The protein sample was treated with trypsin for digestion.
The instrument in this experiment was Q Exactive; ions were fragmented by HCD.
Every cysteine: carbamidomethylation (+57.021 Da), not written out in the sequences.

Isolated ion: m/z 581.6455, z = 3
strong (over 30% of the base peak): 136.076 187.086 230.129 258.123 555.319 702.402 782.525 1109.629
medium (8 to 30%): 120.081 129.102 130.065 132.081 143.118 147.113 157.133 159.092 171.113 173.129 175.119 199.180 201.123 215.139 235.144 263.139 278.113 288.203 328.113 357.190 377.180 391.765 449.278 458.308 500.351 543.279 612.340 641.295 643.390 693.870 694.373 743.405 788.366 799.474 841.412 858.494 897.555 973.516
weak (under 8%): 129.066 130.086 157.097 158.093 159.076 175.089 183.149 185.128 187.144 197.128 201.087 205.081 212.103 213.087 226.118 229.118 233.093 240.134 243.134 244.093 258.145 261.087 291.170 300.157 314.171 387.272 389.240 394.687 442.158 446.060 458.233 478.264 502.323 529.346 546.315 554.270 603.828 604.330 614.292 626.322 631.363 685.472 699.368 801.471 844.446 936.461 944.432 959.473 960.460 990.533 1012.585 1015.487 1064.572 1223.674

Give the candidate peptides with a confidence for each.
  AWVYNPDDPGKLVLR [high]

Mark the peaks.
| m/z | ion |
|---|---|
| 258.123 | b2 |
| 555.319 | y10++ |
| 782.525 | y7 |
| 230.129 | a2 |
| 136.076 | imm. Y |
| 1109.629 | y10 |
| 391.765 | y7++ |
| 743.405 | y13++ |
| 612.340 | y11++ |
| 694.373 | y12++ iso1 |
| 328.113 | internal-PDD |
| 175.119 | y1 |
| 693.870 | y12++ |
| 278.113 | internal-YN |
| 235.144 | internal-VY-CO |
| 263.139 | internal-VY |
| 288.203 | y2 |
| 357.190 | b3 |
| 159.092 | imm. W |
| 377.180 | internal-VYN |
| 449.278 | y8++ |
| 500.351 | y4 |
| 897.555 | y8 |
| 387.272 | y3 |
| 604.330 | y11-NH3++ iso1 |
| 546.315 | y10-H2O++ |
| 442.158 | internal-NPDD |
| 213.087 | internal-PD |
| 1223.674 | y11 |
| 212.103 | internal-NP |
| 1012.585 | y9 |
| 158.093 | y1-NH3 |
| 603.828 | y11-NH3++ |
| 685.472 | y6 |